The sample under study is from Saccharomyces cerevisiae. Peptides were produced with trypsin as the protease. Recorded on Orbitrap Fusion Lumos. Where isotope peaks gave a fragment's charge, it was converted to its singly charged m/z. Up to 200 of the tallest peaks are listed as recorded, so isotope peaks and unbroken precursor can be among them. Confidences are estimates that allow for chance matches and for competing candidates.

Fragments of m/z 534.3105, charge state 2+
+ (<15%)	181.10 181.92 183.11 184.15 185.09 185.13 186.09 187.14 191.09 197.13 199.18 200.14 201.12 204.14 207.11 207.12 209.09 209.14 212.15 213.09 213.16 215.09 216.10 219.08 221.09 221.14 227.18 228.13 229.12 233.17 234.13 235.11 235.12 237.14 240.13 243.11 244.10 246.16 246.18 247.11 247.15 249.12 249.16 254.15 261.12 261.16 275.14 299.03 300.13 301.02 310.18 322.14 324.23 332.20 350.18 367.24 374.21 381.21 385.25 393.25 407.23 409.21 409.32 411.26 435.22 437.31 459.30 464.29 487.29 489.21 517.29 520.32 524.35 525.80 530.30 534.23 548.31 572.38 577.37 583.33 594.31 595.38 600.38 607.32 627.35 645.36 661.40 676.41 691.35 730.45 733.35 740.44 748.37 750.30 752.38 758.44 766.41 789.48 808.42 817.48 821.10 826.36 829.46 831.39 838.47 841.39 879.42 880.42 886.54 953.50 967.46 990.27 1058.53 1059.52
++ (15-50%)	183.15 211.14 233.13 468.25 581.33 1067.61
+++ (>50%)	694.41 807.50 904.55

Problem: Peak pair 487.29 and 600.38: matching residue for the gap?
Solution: Difference 113.09, in line with leucine or isoleucine (L/I) (residue mass 113.08).

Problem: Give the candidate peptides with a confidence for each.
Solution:
  YPLLLSAYK, almost certain

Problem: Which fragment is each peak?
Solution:
310.18 y2
381.21 y3
468.25 y4
581.33 y5
694.41 y6
807.50 y7
904.55 y8
261.12 b2
374.21 b3
487.29 b4
600.38 b5
758.44 b7
676.41 y6-H2O
789.48 y7-H2O
886.54 y8-H2O
740.44 b7-H2O
233.13 a2
459.30 a4
572.38 a5
730.45 a7
525.80 prec-NH3++
1067.61 prec
183.11 internal LS-H2O
183.15 internal PL-CO
199.18 internal LL-CO
201.12 internal LS
207.11 internal AY-CO
211.14 internal PL
227.18 internal LL
235.11 internal AY
322.14 internal SAY
324.23 internal PLL
385.25 internal LLSA
435.22 internal LSAY
437.31 internal PLLL
524.35 internal PLLLS
595.38 internal PLLLSA
184.15 internal PL-CO 13C
212.15 internal PL 13C
234.13 a2 13C

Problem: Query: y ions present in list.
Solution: y2, y3, y4, y5, y6, y7 and y8.